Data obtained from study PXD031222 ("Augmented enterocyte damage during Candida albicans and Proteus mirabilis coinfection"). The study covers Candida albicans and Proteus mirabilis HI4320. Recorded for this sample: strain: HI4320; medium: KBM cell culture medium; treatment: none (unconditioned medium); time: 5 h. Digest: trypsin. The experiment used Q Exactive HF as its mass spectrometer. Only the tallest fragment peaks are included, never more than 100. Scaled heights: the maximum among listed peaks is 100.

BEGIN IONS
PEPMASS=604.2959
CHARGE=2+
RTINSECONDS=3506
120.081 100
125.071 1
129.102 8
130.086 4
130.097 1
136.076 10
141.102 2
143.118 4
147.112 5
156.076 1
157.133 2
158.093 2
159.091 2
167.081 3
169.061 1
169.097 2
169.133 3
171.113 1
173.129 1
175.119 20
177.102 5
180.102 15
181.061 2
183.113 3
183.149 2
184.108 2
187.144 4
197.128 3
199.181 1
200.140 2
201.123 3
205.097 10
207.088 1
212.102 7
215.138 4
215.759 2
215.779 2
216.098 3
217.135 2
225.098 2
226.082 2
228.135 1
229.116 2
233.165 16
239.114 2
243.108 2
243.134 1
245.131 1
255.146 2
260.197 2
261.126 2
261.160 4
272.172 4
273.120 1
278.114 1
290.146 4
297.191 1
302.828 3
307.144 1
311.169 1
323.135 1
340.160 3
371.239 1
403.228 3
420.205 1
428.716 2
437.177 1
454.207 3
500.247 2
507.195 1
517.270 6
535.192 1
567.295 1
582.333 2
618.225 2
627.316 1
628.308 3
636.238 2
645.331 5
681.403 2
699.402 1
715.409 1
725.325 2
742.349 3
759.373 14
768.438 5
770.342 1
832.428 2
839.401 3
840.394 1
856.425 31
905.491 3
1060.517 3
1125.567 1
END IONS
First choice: FGFPNQNIDR [99%]
Modifications: none
Chemical formula: C54H78N16O16
Precursor mass error: -0.8 ppm
Explained intensity: 59%
Cleavages seen: 9 of 9
Protein match: Penicillin-binding protein 1A (mrcA, B4F031)
Organism: Proteus mirabilis
Measured neutral mass: 1206.577 Da
What each peak is: 175.119 (y1) | 290.146 (y2) | 403.228 (y3) | 517.270 (y4) | 645.331 (y5) | 759.373 (y6) | 856.425 (y7) | 428.716 (y7^2+) | 1060.517 (y9) | 205.097 (b2) | 158.093 (y1-17) | 273.120 (y2-17) | 500.247 (y4-17) | 627.316 (y5-18) | 628.308 (y5-17) | 742.349 (y6-17) | 839.401 (y7-17) | 420.205 (y7-17^2+) | 177.102 (a2) | 184.108 (internal PN-28) | 200.140 (internal NI-28) | 201.123 (internal ID-28) | 212.102 (internal PN) | 217.135 (internal FP-28) | 228.135 (internal NI) | 229.116 (internal ID) | 243.108 (internal NQ) | 245.131 (internal FP) | 340.160 (internal PNQ) | 454.207 (internal PNQN) | 120.081 (imm(F))